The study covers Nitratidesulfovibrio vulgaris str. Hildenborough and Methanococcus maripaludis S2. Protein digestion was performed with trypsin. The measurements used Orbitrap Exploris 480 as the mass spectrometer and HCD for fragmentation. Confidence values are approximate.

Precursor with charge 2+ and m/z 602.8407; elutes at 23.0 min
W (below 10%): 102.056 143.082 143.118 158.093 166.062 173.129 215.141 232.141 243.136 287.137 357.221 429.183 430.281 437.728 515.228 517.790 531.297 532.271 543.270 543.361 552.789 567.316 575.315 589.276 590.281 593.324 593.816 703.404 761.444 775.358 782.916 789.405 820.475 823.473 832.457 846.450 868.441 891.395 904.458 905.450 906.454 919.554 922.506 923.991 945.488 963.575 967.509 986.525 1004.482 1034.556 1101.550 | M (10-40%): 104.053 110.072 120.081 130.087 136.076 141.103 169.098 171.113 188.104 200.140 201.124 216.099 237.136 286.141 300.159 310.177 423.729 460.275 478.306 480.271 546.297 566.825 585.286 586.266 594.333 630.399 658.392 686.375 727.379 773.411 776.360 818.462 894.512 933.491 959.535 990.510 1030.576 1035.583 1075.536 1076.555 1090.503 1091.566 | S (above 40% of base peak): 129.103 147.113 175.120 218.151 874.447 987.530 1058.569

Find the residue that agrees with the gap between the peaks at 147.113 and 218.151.
Gap: 71.038 | Match: alanine (A) | Residue mass: 71.037

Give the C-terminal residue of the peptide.
The residue is lysine (K).

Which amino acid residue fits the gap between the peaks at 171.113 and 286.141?
A residue mass of 115.027, that of aspartate (D), matches the observed gap of 115.028.

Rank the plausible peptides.
LGDVARDFIAK
ID confidence: firm

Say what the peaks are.
- imm(F), 120.081
- y1-H2O, 129.103
- y1-NH3, 130.087
- a2, 143.118
- y1, 147.113
- b2, 171.113
- y2-H2O, 200.140
- y2-NH3, 201.124
- y2, 218.151
- b3, 286.141
- b8++, 437.728
- y8++, 460.275
- y4, 478.306
- y9++, 517.790
- y10++, 546.297
- y5-H2O, 575.315
- y5, 593.324
- prec-NH3++, 594.333
- b7, 727.379
- y7, 820.475
- a8, 846.450
- b8, 874.447
- y8, 919.554
- a9, 959.535
- b9, 987.530
- a10, 1030.576
- y9, 1034.556
- b10, 1058.569

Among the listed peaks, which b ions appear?
b2, b3, b7, b8, b9 and b10.

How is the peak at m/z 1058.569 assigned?
m/z 1058.569 is assigned as b10, that is, the first 10 residues (LGDVARDFIA), charge 1+.

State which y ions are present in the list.
y1, y2, y4, y5, y7, y8, y9 and y10.